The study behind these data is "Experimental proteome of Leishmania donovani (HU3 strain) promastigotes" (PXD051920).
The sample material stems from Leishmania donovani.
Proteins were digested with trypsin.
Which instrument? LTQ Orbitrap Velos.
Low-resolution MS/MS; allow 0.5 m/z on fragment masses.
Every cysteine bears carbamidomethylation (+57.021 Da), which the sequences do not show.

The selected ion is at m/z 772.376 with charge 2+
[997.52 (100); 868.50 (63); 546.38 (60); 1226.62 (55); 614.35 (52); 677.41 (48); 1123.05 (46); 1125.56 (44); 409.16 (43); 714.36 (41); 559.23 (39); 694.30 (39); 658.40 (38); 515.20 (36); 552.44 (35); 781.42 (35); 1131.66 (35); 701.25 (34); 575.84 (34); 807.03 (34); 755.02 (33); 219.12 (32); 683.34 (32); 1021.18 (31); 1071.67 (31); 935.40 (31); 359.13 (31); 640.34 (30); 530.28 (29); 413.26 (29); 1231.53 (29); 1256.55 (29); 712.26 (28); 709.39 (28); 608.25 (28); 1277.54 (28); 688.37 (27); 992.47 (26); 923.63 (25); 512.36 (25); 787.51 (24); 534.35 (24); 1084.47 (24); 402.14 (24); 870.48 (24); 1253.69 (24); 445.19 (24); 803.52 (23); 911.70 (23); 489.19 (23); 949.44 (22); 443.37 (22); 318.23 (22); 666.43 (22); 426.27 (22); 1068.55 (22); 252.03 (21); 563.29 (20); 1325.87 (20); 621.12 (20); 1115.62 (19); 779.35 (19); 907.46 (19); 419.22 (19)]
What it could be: {"FAVTQESSAAEEFK": "99%"}
Modifications: none
Chemical formula: C68H102N16O25
Theoretical neutral mass: 1542.7202 Da
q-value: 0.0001
Observed mass: 1542.737 Da
Order taken from the database: F1-A2, E11-K14
Interpreted peaks: [(552.44, "y4"), (694.30, "y6 +AA"), (781.42, "y7 +S"), (868.50, "y8 +S"), (997.52, "y9 +E"), (1125.56, "y10 +Q"), (563.29, "y10^2"), (1226.62, "y11 +T"), (219.12, "b2 +FA"), (318.23, "b3 +V"), (419.22, "b4 +T"), (992.47, "b10"), (534.35, "y4-18"), (530.28, "b5-17"), (658.40, "b6-18")]